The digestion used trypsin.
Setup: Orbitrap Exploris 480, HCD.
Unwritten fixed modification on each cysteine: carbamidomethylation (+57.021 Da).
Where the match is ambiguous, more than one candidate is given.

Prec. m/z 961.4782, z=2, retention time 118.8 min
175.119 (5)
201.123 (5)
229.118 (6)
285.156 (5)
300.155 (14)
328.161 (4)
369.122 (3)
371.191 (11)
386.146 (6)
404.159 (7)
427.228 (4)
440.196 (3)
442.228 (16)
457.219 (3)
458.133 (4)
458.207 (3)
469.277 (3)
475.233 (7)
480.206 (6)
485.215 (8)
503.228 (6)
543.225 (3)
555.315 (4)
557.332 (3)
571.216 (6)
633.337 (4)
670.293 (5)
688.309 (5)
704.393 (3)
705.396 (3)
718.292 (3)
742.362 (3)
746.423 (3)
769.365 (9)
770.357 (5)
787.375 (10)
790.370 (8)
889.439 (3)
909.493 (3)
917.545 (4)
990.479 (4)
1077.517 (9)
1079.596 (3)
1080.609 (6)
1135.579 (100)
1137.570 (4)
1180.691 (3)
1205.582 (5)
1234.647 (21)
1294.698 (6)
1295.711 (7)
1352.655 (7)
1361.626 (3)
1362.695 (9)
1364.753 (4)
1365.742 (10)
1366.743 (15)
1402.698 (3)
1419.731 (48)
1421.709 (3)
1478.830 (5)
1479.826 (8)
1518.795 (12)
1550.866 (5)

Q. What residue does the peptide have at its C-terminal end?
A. It is arginine (R).

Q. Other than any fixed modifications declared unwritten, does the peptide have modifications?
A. None.

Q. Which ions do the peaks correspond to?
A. y9+ 1135.579; y12+ 1419.731; y10+ 1234.647; y13+ 1518.795; b9+ 787.375; y11+ 1362.695; b9-H2O+ 769.365; b6-H2O+ 485.215; a6+ 475.233; b5+ 404.159; b6+ 503.228; b5-H2O+ 386.146; b8+ 688.309; y1+ 175.119; b8-H2O+ 670.293; int(VGQ) 285.156; y5+ 633.337; y12-NH3+ 1402.698; y7+ 909.493; y6+ 746.423

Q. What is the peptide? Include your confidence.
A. {"GMGSAVGQVPEYIEMVVR": 0.99}
Likely interfering peptide: DIAAAIADVYLVDKLNSK (2+, m/z 960.03): b2+ 229.118; b3+ 300.155; b4+ 371.191; b5+ 442.228; b6+ 555.315; y6+ 704.393